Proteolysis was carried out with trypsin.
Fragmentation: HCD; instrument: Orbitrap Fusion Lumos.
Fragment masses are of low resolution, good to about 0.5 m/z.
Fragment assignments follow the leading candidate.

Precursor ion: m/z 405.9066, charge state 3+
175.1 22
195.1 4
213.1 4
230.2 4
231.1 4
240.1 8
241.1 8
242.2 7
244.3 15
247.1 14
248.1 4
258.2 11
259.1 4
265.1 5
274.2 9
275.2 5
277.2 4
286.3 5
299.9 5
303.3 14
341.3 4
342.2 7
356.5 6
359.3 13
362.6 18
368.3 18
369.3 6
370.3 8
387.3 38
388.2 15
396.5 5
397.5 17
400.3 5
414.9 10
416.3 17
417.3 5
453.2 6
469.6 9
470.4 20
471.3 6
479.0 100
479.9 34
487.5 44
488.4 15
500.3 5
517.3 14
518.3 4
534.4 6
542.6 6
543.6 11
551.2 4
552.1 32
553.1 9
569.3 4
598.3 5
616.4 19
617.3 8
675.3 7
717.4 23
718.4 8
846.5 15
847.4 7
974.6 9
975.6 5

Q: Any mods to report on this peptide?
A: The answer is no.

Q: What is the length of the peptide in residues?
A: 10 amino acid residues.

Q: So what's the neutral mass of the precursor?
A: A neutral mass of 1214.698 Da follows from (m/z − 1.00728) × 3.

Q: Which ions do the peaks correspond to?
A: 487.5 = y4, 552.1 = y9 2+, 717.4 = y6, 175.1 = y1, 470.4 = y4-NH3, 616.4 = y5, 368.3 = y9 3+, 416.3 = y3, 488.4 = y4 13C, 846.5 = y7, 244.3 = y4 2+, 303.3 = y2, 359.3 = y6 2+, 414.9 = y7-H2O 2+, 974.6 = y8, 240.1 = y6 3+, 718.4 = y6 13C, 370.3 = b3, 617.3 = y5 13C, 847.4 = y7 13C, 342.2 = a3, 975.6 = y8 13C, 286.3 = y2-NH3, 417.3 = y3 13C

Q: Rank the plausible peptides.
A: LKQETEALKR
Certainty: 0.99

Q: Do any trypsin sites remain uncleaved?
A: 2, after K2 and K9.